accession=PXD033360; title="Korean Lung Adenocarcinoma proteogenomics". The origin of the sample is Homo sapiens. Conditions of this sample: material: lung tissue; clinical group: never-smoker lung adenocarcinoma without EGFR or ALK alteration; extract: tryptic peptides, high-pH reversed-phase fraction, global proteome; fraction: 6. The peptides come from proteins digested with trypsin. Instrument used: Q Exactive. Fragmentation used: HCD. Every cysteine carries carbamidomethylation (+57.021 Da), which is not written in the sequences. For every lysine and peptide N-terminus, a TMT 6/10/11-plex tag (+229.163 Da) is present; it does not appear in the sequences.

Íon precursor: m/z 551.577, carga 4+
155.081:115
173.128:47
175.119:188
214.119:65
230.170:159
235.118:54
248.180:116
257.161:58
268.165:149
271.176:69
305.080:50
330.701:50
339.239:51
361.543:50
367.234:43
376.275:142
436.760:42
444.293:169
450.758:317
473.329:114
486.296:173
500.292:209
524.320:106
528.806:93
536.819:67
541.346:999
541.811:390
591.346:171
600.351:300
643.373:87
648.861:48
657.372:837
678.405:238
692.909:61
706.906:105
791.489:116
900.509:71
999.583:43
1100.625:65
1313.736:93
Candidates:
- RLEGTNVTVNVLHPGIVR - 0.99
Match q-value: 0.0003 | From protein: Retinol dehydrogenase 14 (RDH14, Q9HBH5) | Position in protein: 234-251
Explained peaks: 155.081 -> internal PG, 175.119 -> y1, 214.119 -> internal NV, 230.170 -> intact tag, 235.118 -> internal HP, 257.161 -> y2-NH3, 268.165 -> internal PGI, 271.176 -> y5++, 367.234 -> internal PGIV, 444.293 -> y4, 450.758 -> b6++, 500.292 -> b7++, 524.320 -> y5-NH3, 541.346 -> y5, 541.811 -> b8-H2O++, 591.346 -> b9-H2O++, 600.351 -> b9++, 648.861 -> b10-NH3++, 657.372 -> b10++, 678.405 -> y6, 706.906 -> b11++, 791.489 -> y7, 900.509 -> b6, 999.583 -> b7, 1100.625 -> b8, 1313.736 -> b10